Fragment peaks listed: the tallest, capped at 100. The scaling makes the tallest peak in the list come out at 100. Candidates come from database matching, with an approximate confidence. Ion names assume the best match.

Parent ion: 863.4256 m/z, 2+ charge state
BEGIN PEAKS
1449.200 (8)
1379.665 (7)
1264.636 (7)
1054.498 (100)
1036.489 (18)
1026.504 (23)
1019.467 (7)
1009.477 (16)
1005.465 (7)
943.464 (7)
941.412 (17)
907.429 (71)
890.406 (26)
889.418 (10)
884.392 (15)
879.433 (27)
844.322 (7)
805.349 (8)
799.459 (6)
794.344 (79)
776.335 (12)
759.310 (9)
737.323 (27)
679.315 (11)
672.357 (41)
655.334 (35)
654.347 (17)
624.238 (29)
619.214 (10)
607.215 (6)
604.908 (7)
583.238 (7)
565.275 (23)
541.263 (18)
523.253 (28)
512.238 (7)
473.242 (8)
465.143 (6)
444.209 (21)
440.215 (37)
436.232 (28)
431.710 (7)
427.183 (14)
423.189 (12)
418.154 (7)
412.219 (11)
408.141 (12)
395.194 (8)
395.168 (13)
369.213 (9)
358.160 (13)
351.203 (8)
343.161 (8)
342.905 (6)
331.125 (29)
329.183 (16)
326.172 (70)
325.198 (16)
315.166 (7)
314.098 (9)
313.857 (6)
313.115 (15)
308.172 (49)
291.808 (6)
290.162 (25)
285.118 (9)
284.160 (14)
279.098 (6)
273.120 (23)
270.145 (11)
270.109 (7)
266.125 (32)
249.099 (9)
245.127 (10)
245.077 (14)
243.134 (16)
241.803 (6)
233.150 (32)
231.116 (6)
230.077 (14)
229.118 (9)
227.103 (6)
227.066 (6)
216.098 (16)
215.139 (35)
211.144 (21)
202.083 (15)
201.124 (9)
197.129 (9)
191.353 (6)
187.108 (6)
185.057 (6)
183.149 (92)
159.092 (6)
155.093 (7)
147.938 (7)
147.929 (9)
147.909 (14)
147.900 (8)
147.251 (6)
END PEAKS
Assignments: y2 (233.150); y6 (672.357); b3 (308.172); b4 (436.232); b5 (565.275); b6 (679.315); b7 (794.344); b8 (907.429); b9 (1054.498); b11 (1264.636); b12 (1379.665); y2-H2O (215.139); y3-H2O (329.183); y4-H2O (444.209); y6-H2O (654.347); y6-NH3 (655.334); b3-H2O (290.162); b7-H2O (776.335); b8-H2O (889.418); b8-NH3 (890.406); b9-H2O (1036.489); a8 (879.433); a9 (1026.504); int DNT-H2O (313.115); int PID (326.172); int DNT (331.125); int NDL (343.161); int HQE (395.168); int PIDN (440.215); int DLFP (473.242); int PIDNT (541.263)
Putative peptide: GLHQENDLFPIDNTL - secure, 99%
Mods: none | Formula: C76H116N20O26 | Precursor error: -0.2 ppm | From protein: Enoyl-[acyl-carrier-protein] reductase, mitochondrial (W09H1.5, O45903) | Residues: 117-131 | Species: Caenorhabditis elegans | Observed mass: 1724.837 Da

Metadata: Organism(s): Caenorhabditis elegans. The sample: strain: syp-4::ha(ie29); gfp::cosa-1(meIs8); genotype: HA-tagged SYP-4, GFP-tagged COSA-1; material: meiotic nuclei from germline; time: young adult (48 hours after L1); medium: peptone-enriched nematode growth medium with E. coli OP50; treatment: bait: anti-HA antibody (SYP-4::HA); extract: anti-HA immunoprecipitation, in-gel digestion. The protein sample was treated with chymotrypsin for digestion.